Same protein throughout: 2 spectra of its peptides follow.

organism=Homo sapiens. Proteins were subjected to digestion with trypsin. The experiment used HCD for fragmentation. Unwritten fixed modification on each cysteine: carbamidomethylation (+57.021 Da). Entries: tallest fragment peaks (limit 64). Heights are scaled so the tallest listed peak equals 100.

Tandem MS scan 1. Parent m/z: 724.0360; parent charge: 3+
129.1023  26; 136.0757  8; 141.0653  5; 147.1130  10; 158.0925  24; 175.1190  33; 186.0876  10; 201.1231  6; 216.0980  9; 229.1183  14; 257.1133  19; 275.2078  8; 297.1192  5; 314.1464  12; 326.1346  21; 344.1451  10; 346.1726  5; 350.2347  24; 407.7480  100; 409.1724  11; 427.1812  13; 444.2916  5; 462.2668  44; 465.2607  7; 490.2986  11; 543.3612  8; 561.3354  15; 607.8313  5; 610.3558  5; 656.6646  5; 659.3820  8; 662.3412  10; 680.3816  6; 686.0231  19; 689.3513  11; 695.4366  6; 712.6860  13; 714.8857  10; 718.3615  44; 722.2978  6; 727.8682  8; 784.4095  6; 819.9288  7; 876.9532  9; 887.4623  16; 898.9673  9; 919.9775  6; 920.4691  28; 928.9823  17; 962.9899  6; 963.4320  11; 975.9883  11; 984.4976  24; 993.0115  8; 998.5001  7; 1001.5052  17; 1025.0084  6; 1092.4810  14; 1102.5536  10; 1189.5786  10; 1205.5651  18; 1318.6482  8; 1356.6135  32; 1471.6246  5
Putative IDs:
1. NAQSNALQEREDDRVGLVR 0.99
Matched peaks: 175.1190 y1, 444.2916 y4, 543.3612 y5, 350.2347 y6^2, 407.7480 y7^2, 465.2607 y8^2, 607.8313 y10^2, 928.9823 y16^2, 993.0115 y17^2, 662.3412 y17^3, 686.0231 y18^3, 186.0876 b2, 314.1464 b3, 1356.6135 b12, 998.5001 b18^2, 727.8682 y12-17^2, 784.4095 y13-17^2, 819.9288 y14-17^2, 876.9532 y15-17^2, 919.9775 y16-18^2, 920.4691 y16-17^2, 984.4976 y17-17^2, 297.1192 b3-17, 158.0925 a2, 718.3615 prec-17^3, 216.0980 internal QS

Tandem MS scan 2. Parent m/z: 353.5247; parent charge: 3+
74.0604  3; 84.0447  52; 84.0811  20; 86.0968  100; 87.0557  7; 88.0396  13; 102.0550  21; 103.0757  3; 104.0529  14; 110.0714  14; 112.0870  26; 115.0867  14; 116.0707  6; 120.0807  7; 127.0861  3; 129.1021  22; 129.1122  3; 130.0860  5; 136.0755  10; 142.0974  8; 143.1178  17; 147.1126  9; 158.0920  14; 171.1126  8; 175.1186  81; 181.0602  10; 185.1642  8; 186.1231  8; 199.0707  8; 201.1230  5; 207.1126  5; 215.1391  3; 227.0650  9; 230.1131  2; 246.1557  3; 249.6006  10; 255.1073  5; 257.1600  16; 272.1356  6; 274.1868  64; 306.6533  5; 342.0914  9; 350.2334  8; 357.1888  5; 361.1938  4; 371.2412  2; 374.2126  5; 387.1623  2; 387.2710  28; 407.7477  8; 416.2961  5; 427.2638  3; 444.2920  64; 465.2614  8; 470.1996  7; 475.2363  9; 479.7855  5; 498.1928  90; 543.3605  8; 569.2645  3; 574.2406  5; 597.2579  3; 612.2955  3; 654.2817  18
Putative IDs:
1. EDDRVGLVR 0.99
Matched peaks: 175.1186 y1, 274.1868 y2, 387.2710 y3, 444.2920 y4, 543.3605 y5, 350.2334 y6^2, 407.7477 y7^2, 465.2614 y8^2, 158.0920 y1-17, 257.1600 y2-17, 427.2638 y4-17, 227.0650 b2-18, 342.0914 b3-18, 498.1928 b4-18, 249.6006 b4-18^2, 597.2579 b5-18, 654.2817 b6-18, 102.0550 a1, 143.1178 internal GL-28, 171.1126 internal GL, 272.1356 internal DR, 387.1623 internal DDR, 84.0447 E-18 immonium, 86.0968 L/I immonium, 88.0396 D immonium, 112.0870 R-17 immonium, 129.1122 R immonium

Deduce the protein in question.
Cation-independent mannose-6-phosphate receptor (IGF2R, P11717).